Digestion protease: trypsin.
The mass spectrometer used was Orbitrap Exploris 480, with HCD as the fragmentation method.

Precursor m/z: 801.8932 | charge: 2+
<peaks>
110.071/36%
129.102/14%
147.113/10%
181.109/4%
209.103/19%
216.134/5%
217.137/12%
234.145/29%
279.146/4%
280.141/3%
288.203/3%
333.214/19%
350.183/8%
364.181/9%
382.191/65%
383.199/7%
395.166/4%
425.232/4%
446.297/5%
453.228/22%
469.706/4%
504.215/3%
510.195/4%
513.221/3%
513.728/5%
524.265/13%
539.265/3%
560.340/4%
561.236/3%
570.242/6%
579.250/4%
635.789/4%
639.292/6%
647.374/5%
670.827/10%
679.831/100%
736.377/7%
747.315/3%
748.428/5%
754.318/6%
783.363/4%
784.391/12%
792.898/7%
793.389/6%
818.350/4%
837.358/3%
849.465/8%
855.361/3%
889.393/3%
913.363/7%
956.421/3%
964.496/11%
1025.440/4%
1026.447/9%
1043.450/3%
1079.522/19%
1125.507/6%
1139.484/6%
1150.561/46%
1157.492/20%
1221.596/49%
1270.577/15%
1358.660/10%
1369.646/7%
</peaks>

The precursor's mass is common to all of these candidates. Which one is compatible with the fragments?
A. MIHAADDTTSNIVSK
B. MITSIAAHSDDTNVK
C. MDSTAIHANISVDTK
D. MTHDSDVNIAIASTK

A, which is MIHAADDTTSNIVSK. The counts of b and y ions that match are 29 for A, 4 for B, 2 for C and 2 for D.

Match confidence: 0.99
Labelled peaks: 110.071 = H immonium; 129.102 = y(1)-H2O; 147.113 = y(1); 181.109 = HA-CO internal; 209.103 = HA internal; 216.134 = y(2)-H2O; 217.137 = a(2); 234.145 = y(2); 280.141 = HAA internal; 333.214 = y(3); 364.181 = b(3)-H2O; 382.191 = b(3); 395.166 = HAAD internal; 425.232 = y(8)^2+; 446.297 = y(4); 453.228 = b(4); 469.706 = b(9)-H2O^2+; 513.221 = b(10)-H2O^2+; 524.265 = b(5); 560.340 = y(5); 570.242 = b(11)-H2O^2+; 579.250 = b(11)^2+; 635.789 = b(12)^2+; 639.292 = b(6); 647.374 = y(6); 670.827 = y(13)-H2O^2+; 679.831 = y(13)^2+; 736.377 = y(14)^2+; 748.428 = y(7); 754.318 = b(7); 792.898 = prec-H2O^2+; 793.389 = prec-NH3^2+; 837.358 = b(8)-H2O; 849.465 = y(8); 855.361 = b(8); 956.421 = b(9); 964.496 = y(9); 1025.440 = b(10)-H2O; 1043.450 = b(10); 1079.522 = y(10); 1139.484 = b(11)-H2O; 1150.561 = y(11); 1157.492 = b(11); 1221.596 = y(12); 1270.577 = b(12); 1358.660 = y(13); 1369.646 = b(13)